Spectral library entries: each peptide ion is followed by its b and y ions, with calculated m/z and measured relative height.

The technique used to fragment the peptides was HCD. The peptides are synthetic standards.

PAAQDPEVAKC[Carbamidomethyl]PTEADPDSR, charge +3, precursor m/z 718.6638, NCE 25
169.097   0.20 <b2>
240.134   0.17 <b3>
262.151   0.66 <y2>
368.193   0.18 <b4>
474.231   0.59 <y4>
483.220   0.73 <b5>
494.223   0.23 <y9^2>
574.238   0.18 <y10^2>
584.277   0.30 <b11^2>
589.258   0.06 <y5>
638.285   0.06 <y11^2>
660.295   0.12 <y6>
673.804   0.09 <y12^2>
709.315   0.05 <b7>
723.338   0.14 <y13^2>
747.848   0.07 <b14^2>
789.337   0.06 <y7>
808.384   0.11 <b8>
836.386   1.00 <y15^2>
840.880   0.48 <b16^2>
879.421   0.17 <b9>
890.385   0.05 <y8>
893.899   0.29 <y16^2>
946.920   0.29 <b18^2>
957.929   0.07 <y17^2>
987.438   0.45 <y9>
993.447   0.33 <y18^2>
1007.516   0.10 <b10>
1028.966   0.13 <y19^2>
1147.468   0.10 <y10>
1167.546   0.05 <b11>

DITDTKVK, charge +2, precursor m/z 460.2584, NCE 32
147.113   0.10 <y1>
229.118   0.28 <b2>
246.181   0.11 <y2>
330.166   0.03 <b3>
346.203   0.12 <y6^2>
374.276   0.05 <y3>
402.745   0.03 <y7^2>
445.193   0.01 <b4>
475.324   0.27 <y4>
590.351   0.21 <y5>
691.398   1.00 <y6>
773.404   0.02 <b7>

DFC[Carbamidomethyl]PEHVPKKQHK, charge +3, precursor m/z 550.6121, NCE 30
147.113   0.30 <y1>
263.103   0.13 <b2>
423.133   0.10 <b3>
501.304   0.10 <y8^2>
614.352   1.00 <y10^2>
694.367   0.67 <y11^2>
752.362   0.09 <b12^2>
765.473   0.23 <y6>

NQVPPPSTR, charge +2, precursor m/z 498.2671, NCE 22
175.119   0.01 <y1>
243.109   0.45 <b2>
279.156   0.01 <y5^2>
327.682   0.09 <y6^2>
342.177   0.46 <b3>
363.199   0.01 <y3>
377.216   0.02 <y7^2>
439.230   0.01 <b4>
441.246   0.01 <y8^2>
460.251   0.01 <y4>
557.304   0.03 <y5>
654.357   1.00 <y6>
753.425   0.16 <y7>

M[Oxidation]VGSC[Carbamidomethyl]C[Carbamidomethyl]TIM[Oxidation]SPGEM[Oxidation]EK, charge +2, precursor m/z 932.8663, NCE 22
147.113   0.06 <y1>
247.111   0.26 <b2>
276.155   0.05 <y2>
304.133   0.12 <b3>
391.165   0.14 <b4>
423.191   0.14 <y3>
551.195   0.09 <b5>
552.233   0.02 <y4>
609.255   0.06 <y5>
706.308   1.00 <y6>
711.226   0.11 <b6>
737.788   0.08 <y12^2>
781.304   0.08 <y13^2>
793.340   0.84 <y7>
809.814   0.77 <y14^2>
812.274   0.10 <b7>
859.349   0.08 <y15^2>
925.358   0.36 <b8>
940.375   0.76 <y8>
1053.459   0.24 <y9>
1072.393   0.42 <b9>
1154.507   0.22 <y10>
1159.425   0.38 <b10>
1313.499   0.02 <b12>
1314.537   0.25 <y11>
1442.542   0.09 <b13>
1474.568   0.19 <y12>
1561.600   0.12 <y13>
1589.577   0.05 <b14>
1618.622   0.26 <y14>
1718.620   0.05 <b15>

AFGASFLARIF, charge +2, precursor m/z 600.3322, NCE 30
166.086   0.08 <y1>
219.113   0.55 <b2>
276.134   0.93 <b3>
279.170   0.07 <y2>
310.200   0.01 <y5^2>
347.171   0.15 <b4>
383.734   0.01 <y6^2>
427.250   0.01 <y7^2>
434.203   0.06 <b5>
435.271   0.16 <y3>
461.251   0.07 <b9^2>
462.769   0.01 <y8^2>
491.279   0.01 <y9^2>
506.309   0.45 <y4>
517.793   0.01 <b10^2>
564.814   0.03 <y10^2>
581.272   0.03 <b6>
619.393   0.47 <y5>
694.356   0.02 <b7>
765.393   0.01 <b8>
766.461   0.44 <y6>
853.493   0.81 <y7>
921.494   0.08 <b9>
924.530   0.17 <y8>
981.552   1.00 <y9>
1034.578   0.02 <b10>
1128.620   0.02 <y10>

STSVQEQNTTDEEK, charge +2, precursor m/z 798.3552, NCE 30
147.113   0.22 <y1>
189.087   0.19 <b2>
276.119   0.27 <b3>
520.225   0.30 <y4>
611.265   0.38 <y10^2>
621.273   0.22 <y5>
722.320   0.35 <y6>
836.363   0.49 <y7>
964.422   0.43 <y8>
1093.464   1.00 <y9>
1221.523   0.95 <y10>

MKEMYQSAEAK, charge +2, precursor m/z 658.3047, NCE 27
147.113   0.07 <y1>
218.150   0.18 <y2>
260.143   0.33 <b2>
347.193   0.04 <y3>
389.185   0.24 <b3>
418.230   0.04 <y4>
505.262   0.13 <y5>
520.226   0.08 <b4>
592.784   0.39 <y10^2>
633.320   0.13 <y6>
683.289   0.04 <b5>
796.384   0.33 <y7>
811.348   0.04 <b6>
898.380   0.01 <b7>
927.424   0.41 <y8>
969.417   0.03 <b8>
1056.467   1.00 <y9>
1098.459   0.12 <b9>
1169.497   0.06 <b10>
1184.562   0.09 <y10>

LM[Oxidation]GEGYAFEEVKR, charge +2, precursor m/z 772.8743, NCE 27
175.119   0.26 <y1>
261.127   0.37 <b2>
303.214   0.12 <y2>
318.148   0.05 <b3>
402.282   0.06 <y3>
447.191   0.18 <b4>
531.325   0.12 <y4>
642.815   0.35 <y11^2>
660.367   0.21 <y5>
667.276   0.04 <b6>
716.332   0.48 <y12^2>
738.313   0.07 <b7>
807.436   0.38 <y6>
878.473   0.58 <y7>
1041.536   0.20 <y8>
1098.558   0.55 <y9>
1227.600   0.05 <y10>
1284.622   1.00 <y11>

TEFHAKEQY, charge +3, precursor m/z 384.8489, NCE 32
182.081   1.00 <y1>
231.098   0.25 <b2>
310.140   0.08 <y2>
357.682   0.05 <b6^2>
388.190   0.76 <y6^2>
422.203   0.07 <b7^2>
461.725   0.22 <y7^2>
515.225   0.09 <b4>
567.277   0.22 <y4>
586.262   0.10 <b5>
638.314   0.51 <y5>
714.357   0.03 <b6>
775.373   0.20 <y6>

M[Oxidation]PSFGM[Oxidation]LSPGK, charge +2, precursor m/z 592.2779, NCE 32
147.113   0.20 <y1>
204.134   0.14 <y2>
245.095   0.29 <b2>
301.187   1.00 <y3>
388.219   0.28 <y4>
501.303   0.06 <y5>
518.760   0.20 <y10^2>
705.360   0.29 <y7>
852.428   0.15 <y8>
939.460   0.22 <y9>
1036.513   0.09 <y10>